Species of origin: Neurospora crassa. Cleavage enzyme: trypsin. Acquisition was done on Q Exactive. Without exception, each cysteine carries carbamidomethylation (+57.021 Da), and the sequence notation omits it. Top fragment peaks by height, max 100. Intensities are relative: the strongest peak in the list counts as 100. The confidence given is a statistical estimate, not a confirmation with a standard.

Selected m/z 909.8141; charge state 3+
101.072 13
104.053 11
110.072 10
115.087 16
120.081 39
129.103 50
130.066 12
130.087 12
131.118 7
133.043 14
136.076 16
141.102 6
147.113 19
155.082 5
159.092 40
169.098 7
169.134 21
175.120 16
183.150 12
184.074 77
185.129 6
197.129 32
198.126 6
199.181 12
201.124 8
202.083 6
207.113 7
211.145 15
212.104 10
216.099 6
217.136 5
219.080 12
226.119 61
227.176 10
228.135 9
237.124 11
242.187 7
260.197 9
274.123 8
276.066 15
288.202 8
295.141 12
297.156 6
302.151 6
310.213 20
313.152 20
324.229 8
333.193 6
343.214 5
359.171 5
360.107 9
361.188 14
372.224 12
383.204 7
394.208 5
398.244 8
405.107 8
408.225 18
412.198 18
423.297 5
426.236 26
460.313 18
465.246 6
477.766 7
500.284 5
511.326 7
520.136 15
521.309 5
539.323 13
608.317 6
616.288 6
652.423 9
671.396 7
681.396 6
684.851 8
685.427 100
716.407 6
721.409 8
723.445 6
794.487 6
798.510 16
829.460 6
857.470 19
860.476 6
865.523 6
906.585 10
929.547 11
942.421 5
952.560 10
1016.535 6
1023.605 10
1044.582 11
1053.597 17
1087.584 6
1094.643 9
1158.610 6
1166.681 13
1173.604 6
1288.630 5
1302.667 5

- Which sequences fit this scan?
  LKGFPQWPVIICDEDMLPQSLIK, probability 99%

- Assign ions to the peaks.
  y1 +K 147.113, y2 +I 260.197, y4 +SL 460.313, y6 +PQ 685.427, y6++ 343.214, y7 +L 798.510, y8 +M 929.547, y9 +D 1044.582, y10 +E 1173.604, y11 +D 1288.630, b2 +LK 242.187, b6 671.396, b7 +W 857.470, b8++ +P 477.766, b9 +V 1053.597, b10 +I 1166.681, y1-H2O 129.103, y1-NH3 130.087, b3-H2O++ 141.102, int. PQS-H2O 295.141, int. GFP 302.151, int. PVI 310.213, int. PQS 313.152, int. KGF 333.193, int. DED 360.107, int. CDE 405.107, int. PQW 412.198, int. PVII 423.297, int. LPQS 426.236, int. CDED 520.136, int. PQSLI 539.323, int. PQWPV 608.317, int. PQWPVI 721.409, immonium Q 101.072, immonium M 104.053, immonium F 120.081, immonium C(cam) 133.043, immonium W 159.092

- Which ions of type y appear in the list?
  y1, y2, y4, y6, y7, y8, y9, y10 and y11.

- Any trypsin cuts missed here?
  1 altogether: after K2.